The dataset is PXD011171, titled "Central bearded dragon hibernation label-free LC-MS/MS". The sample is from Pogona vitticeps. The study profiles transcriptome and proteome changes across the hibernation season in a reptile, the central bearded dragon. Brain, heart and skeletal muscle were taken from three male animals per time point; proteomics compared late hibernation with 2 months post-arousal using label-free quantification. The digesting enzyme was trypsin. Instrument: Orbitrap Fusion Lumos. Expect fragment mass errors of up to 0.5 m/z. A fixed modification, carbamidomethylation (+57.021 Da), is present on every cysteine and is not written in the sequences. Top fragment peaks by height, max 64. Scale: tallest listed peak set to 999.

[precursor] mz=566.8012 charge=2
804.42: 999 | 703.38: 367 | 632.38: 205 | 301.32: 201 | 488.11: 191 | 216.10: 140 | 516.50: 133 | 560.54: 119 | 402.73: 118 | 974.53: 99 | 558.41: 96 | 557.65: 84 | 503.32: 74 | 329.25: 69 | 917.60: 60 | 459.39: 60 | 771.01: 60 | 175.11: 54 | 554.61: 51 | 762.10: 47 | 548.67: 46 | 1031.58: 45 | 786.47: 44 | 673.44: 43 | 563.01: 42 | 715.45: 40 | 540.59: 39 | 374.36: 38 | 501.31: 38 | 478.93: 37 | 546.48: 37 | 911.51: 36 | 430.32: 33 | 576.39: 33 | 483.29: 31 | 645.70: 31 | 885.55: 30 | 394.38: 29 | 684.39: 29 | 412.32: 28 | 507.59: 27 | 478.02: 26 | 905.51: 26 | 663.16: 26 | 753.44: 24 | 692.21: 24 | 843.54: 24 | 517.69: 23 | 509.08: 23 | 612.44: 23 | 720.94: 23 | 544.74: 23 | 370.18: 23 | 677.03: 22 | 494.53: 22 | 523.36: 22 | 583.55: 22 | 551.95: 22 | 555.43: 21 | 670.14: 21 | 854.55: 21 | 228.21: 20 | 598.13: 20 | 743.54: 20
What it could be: {"TGGITAEEAKR": "99%"}
Modifications: none | Chemical formula: C46H81N15O18 | Mass error: -0.5 ppm | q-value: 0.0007 | Protein's organism: Pogona vitticeps | Measured neutral mass: 1131.588 Da | Residues whose order the peaks leave open: A9-K10
Fragment annotation: 175.11: y1, 216.10: b3, 301.32: a4, 329.25: b4, 374.36: y3, 402.73: y7²⁺, 412.32: b5-H2O, 430.32: b5, 483.29: b6-H2O, 488.11: y9²⁺, 501.31: b6, 503.32: y4, 516.50: y10²⁺, 557.65: precursor-H2O²⁺, 632.38: y5, 703.38: y6, 786.47: y7-H2O, 804.42: y7, 917.60: y8, 974.53: y9, 1031.58: y10